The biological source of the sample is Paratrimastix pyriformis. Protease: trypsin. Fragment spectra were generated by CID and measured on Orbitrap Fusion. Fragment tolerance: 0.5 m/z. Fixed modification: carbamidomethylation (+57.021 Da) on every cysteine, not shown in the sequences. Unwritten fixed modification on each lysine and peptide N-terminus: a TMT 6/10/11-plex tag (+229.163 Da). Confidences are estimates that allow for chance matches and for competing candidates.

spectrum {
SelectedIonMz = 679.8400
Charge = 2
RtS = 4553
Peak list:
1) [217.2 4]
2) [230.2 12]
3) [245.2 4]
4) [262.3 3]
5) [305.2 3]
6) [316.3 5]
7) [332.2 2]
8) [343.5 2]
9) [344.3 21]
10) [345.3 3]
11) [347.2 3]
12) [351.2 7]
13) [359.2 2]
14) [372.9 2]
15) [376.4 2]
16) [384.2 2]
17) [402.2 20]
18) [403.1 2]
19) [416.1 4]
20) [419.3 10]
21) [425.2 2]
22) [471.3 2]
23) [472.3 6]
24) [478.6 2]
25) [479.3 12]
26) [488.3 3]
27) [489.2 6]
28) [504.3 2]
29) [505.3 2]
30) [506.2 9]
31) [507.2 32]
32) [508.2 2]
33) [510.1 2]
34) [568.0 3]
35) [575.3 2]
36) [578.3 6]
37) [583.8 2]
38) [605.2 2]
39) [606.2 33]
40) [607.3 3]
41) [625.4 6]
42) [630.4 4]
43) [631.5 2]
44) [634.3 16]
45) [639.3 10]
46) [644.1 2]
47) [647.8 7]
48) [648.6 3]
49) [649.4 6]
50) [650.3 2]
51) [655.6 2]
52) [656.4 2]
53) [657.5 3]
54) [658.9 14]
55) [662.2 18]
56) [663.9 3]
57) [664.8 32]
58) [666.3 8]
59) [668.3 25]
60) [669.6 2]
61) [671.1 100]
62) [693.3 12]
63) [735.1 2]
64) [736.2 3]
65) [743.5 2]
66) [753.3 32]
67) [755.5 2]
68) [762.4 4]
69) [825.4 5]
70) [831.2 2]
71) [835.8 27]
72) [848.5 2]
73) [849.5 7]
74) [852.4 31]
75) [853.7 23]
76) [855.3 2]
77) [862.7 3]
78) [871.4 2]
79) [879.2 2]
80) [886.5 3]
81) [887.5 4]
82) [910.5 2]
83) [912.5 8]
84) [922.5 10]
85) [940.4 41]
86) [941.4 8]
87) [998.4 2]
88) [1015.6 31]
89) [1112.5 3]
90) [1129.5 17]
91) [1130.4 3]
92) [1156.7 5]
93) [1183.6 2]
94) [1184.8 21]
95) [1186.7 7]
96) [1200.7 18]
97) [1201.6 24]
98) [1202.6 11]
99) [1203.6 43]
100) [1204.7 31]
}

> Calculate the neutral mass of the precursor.
A neutral mass of 1357.665 Da follows from (m/z − 1.00728) × 2.

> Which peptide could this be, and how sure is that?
{"NYVSCSPFR": "99%"}

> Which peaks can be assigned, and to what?
y3 +PFR (419.3), y4 +S (506.2), y5 +C (666.3), y6 +S (753.3), y7 +V (852.4), y8 +Y (1015.6), b1 +N (344.3), b2 +Y (507.2), b3 +V (606.2), b4 +S (693.3), b6 +CS (940.4), b8 +PF (1184.8), y2-NH3 (305.2), y3-NH3 (402.2), y4-H2O (488.3), y5-NH3 (649.4), b6-H2O (922.5), a1 (316.3), a2 (479.3), a3 (578.3), a5 (825.4), a6 (912.5), parent-H2O^2 (671.1), y3-NH3 13C (403.1), b2 13C (508.2), b3 13C (607.3), y5-NH3 13C (650.3), b6 13C (941.4)

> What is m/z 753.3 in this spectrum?
The ion y6 accounts for m/z 753.3: the last 6 residues (SCSPFR), charge 1+.

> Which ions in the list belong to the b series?
b1, b2, b3, b4, b6 and b8.